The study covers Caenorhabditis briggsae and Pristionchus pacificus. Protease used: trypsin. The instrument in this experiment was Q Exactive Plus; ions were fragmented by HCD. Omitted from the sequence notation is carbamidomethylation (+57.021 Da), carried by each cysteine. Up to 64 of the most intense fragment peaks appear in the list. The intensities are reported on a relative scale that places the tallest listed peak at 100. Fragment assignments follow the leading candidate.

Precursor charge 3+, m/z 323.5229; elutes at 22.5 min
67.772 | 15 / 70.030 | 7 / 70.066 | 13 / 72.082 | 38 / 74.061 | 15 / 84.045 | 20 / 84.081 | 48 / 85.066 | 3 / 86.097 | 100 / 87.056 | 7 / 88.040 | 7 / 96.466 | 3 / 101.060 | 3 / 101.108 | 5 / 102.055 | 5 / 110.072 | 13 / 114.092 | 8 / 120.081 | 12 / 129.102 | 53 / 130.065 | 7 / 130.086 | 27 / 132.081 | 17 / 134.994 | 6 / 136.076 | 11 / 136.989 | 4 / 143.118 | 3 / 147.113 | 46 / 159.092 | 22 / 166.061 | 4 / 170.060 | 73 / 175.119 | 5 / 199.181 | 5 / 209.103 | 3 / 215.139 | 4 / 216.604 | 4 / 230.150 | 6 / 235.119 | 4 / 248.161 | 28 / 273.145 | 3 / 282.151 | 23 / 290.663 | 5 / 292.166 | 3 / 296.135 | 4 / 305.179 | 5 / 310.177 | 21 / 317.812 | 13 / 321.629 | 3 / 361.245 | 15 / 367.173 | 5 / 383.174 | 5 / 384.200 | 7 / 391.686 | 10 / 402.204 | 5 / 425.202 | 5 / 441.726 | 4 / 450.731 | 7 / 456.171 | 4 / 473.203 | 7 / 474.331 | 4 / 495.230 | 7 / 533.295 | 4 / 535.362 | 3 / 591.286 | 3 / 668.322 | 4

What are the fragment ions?
imm. L/I (86.097); y1-H2O (129.102); imm. K-NH3 (84.081); y1 (147.113); y2 (248.161); y1-NH3 (130.086); imm. Q-NH3 (84.045); y3 (361.245); y1²⁺ (74.061); imm. H (110.072); b5 (495.230); y2-H2O (230.150); b4 (367.173); imm. K (101.108); b3 (296.135); y4 (474.331); b6-NH3 (591.286)

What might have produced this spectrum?
GTHAQLLTK, near certain, 99%

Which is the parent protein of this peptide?
Iron-sulfur clusters transporter ABCB7, mitochondrial (WBGene00278051, A0A8R1YXL0, Pristionchus pacificus), residues 638 to 646.

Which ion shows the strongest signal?
m/z: 86.097 | Ion: imm. L/I | Description: the immonium ion of leucine or isoleucine

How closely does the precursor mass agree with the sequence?
Calculated m/z 323.5223 implies an error of +1.8 ppm.

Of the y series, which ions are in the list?
y1, y2, y3 and y4.